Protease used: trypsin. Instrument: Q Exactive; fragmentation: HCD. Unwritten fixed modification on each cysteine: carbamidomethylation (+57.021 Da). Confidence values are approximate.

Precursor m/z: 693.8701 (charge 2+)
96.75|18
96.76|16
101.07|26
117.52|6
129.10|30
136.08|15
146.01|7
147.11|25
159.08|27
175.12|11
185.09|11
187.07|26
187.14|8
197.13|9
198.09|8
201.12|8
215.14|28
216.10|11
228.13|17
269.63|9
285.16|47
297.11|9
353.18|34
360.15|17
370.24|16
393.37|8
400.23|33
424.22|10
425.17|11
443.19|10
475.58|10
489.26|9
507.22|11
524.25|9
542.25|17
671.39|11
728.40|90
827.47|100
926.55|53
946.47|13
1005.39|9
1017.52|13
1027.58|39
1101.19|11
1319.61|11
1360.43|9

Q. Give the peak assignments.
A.
- y1, 175.12
- y3, 400.23
- y6, 671.39
- y7, 728.40
- y8, 827.47
- y9, 926.55
- y10, 1027.58
- b4, 360.15
- b5-H2O, 443.19
- b6-H2O, 542.25
- int GT, 159.08
- int TL-CO, 187.14
- int TL-H2O, 197.13
- int NT-H2O, 198.09
- int TV, 201.12
- int TL, 215.14
- int NT, 216.10
- imm. Q, 101.07

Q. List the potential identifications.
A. GSNTTVVGGTLPQR, 99%